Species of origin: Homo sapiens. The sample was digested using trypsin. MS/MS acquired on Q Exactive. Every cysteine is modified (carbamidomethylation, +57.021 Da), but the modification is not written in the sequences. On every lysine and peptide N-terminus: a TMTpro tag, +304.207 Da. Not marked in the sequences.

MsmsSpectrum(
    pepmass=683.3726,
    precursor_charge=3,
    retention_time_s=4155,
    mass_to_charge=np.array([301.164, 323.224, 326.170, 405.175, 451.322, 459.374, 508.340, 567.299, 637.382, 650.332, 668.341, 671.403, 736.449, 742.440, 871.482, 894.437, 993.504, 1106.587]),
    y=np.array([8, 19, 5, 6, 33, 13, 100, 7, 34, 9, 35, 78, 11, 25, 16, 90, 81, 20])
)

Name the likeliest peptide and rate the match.
MMTPEVLAEAYGK
Chance of being right: 0.99
Alternatives: none found

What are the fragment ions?
326.170 PEV internal | 451.322 y1 | 508.340 y2 | 567.299 b2 | 650.332 b3-H2O | 668.341 b3 | 671.403 y3 | 742.440 y4 | 871.482 y5 | 894.437 b5 | 993.504 b6 | 1106.587 b7

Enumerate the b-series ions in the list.
b2, b3, b5, b6 and b7.

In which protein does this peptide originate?
5'-nucleotidase domain-containing protein 1 (NT5DC1, Q5TFE4), residues 93 to 105.

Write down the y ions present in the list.
y1, y2, y3, y4 and y5.

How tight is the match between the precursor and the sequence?
Since the calculated m/z is 683.3732, the error works out to -0.9 ppm.